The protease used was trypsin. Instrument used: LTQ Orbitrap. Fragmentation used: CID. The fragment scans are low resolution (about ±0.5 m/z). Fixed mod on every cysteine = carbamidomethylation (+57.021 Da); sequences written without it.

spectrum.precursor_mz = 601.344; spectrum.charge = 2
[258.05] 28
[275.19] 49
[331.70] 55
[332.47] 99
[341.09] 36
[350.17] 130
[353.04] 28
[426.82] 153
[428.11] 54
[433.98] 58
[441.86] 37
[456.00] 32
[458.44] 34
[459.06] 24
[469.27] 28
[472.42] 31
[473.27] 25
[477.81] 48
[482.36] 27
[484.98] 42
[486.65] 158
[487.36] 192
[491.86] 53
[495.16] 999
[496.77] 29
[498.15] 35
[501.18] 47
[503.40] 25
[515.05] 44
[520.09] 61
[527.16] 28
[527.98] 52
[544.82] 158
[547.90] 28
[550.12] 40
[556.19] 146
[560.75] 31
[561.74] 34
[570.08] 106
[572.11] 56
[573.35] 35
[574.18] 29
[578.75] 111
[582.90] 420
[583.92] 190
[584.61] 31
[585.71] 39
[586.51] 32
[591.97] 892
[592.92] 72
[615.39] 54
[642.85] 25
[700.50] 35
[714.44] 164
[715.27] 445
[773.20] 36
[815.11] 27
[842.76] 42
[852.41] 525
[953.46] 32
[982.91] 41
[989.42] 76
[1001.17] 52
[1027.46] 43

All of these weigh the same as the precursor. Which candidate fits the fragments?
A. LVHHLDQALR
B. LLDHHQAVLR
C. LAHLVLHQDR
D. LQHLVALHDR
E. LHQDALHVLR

Option: A; peptide: LVHHLDQALR.

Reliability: almost certain, 99%
Matched peaks:
| m/z | ion |
|---|---|
| 350.17 | b(3) |
| 426.82 | y(7)++ |
| 487.36 | y(4) or b(4) |
| 495.16 | y(8)++ |
| 544.82 | y(9)++ |
| 591.97 | p-H2O++ |
| 715.27 | y(6) |
| 852.41 | y(7) |
| 989.42 | y(8) |
| 1027.46 | b(9) |